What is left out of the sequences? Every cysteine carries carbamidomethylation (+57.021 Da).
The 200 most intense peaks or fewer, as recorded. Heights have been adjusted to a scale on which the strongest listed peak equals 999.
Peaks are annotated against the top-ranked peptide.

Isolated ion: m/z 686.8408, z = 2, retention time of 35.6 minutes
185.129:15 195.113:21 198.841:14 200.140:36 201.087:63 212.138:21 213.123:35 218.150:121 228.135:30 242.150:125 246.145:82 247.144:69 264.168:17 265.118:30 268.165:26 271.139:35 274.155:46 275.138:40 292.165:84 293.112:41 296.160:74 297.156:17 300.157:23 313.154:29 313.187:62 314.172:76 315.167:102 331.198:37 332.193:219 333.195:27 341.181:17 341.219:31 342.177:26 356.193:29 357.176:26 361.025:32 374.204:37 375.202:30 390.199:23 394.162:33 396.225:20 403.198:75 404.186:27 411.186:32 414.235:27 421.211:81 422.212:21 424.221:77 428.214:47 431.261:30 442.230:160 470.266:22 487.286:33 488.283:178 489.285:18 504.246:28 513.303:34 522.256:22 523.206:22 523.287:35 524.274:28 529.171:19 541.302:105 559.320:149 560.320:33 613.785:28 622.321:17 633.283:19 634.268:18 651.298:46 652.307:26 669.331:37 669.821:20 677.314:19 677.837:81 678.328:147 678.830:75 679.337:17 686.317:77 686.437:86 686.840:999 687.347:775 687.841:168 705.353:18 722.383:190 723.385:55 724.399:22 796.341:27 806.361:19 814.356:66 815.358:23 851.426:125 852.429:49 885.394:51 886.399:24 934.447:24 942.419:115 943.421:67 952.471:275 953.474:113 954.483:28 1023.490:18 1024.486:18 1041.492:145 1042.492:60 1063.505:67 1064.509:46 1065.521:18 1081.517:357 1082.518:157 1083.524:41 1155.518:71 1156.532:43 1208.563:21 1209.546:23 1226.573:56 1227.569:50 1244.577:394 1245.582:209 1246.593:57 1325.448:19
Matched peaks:
200.14 → y2-H2O
218.15 → y2
228.14 → int(AGV)
264.17 → a2
265.12 → int(YE-CO)
271.14 → int(GVN)
274.16 → b2-H2O
275.14 → b2-NH3
292.17 → b2
293.11 → int(YE)
315.17 → y3-NH3
332.19 → y3
333.20 → y3 iso1
342.18 → int(AGVN)
394.16 → int(YET)
403.20 → b3-H2O
404.19 → b3-NH3
414.24 → y4-NH3
421.21 → b3
422.21 → b3 iso1
431.26 → y4
488.28 → y5
489.29 → y5 iso1
504.25 → b4-H2O
522.26 → b4
523.21 → int(YETE)
559.32 → y6
560.32 → y6 iso1
613.79 → b11++
633.28 → b5-H2O
634.27 → b5-NH3
651.30 → b5
652.31 → b5 iso1
677.84 → precursor-H2O++
678.33 → precursor-NH3++
678.83 → precursor-NH3++ iso1
679.34 → precursor-NH3++ iso2
686.84 → precursor++
687.35 → precursor++ iso1
705.35 → y7-NH3
722.38 → y7
723.39 → y7 iso1
814.36 → b6
815.36 → b6 iso1
851.43 → y8
852.43 → y8 iso1
885.39 → b7
886.40 → b7 iso1
942.42 → b8
943.42 → b8 iso1
952.47 → y9
953.47 → y9 iso1
954.48 → y9 iso2
1041.49 → b9
1042.49 → b9 iso1
1063.51 → y10-H2O
1064.51 → y10-H2O iso1
1065.52 → y10-H2O iso2
1081.52 → y10
1082.52 → y10 iso1
1083.52 → y10 iso2
1208.56 → b11-H2O
1209.55 → b11-NH3
1226.57 → b11
1227.57 → b11 iso1
1244.58 → y11
1245.58 → y11 iso1
1246.59 → y11 iso2
Top hit: KYETEYAGVNAK 99%
PTMs: none; Precursor mass error: +0.0 ppm; Matched intensity: 74%; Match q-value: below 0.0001; Source protein: Pyruvate carboxylase c-terminal domain (pycA, O67484); Position in protein: 304-315; Taxon: Aquifex aeolicus; Order taken from the database: none

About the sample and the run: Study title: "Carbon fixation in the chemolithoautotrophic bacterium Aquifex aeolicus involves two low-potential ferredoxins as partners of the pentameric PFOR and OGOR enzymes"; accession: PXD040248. Organism(s): Aquifex aeolicus. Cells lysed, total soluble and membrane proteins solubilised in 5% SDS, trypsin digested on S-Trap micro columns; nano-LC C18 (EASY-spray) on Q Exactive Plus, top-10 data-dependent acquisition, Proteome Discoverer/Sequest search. Sample details: strain: VF5; material: cells; medium: SME mineral medium with thiosulfate under H2/CO2; time: late exponential phase; extract: total protein extract (5% SDS), S-Trap digestion. Digestion protease: trypsin. Fragmentation was done with HCD.